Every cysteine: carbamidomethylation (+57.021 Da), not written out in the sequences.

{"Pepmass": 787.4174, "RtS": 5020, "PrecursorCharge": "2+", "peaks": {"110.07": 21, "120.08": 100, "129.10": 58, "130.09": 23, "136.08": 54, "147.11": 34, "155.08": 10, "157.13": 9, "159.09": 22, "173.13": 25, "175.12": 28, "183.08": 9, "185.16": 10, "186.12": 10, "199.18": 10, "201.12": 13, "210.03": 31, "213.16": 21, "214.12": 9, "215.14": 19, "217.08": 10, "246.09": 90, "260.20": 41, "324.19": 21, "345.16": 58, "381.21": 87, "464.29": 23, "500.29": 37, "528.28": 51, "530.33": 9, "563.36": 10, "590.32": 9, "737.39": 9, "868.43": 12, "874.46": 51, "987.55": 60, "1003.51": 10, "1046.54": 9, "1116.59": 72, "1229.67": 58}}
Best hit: MNVLELSEQEIIR
Estimated confidence: secure, 99%
Calculated monoisotopic mass: 1572.8181 Da
Backbone bonds with an ion: 7 of 12
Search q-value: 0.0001
Precursor neutral mass: 1572.820 Da
Peak annotations: 175.12 y1, 246.09 b2, 345.16 b3, 530.33 y4, 874.46 y7, 987.55 y8, 1116.59 y9, 1229.67 y10

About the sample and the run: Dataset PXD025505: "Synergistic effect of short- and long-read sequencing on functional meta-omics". Experimental condition: organism: human gut metagenome; material: feces; clinical group: healthy; extract: protein fraction from sequential DNA/RNA/protein extraction, in-gel tryptic digest. Digestion was done with trypsin. Spectrometer: Q Exactive HF.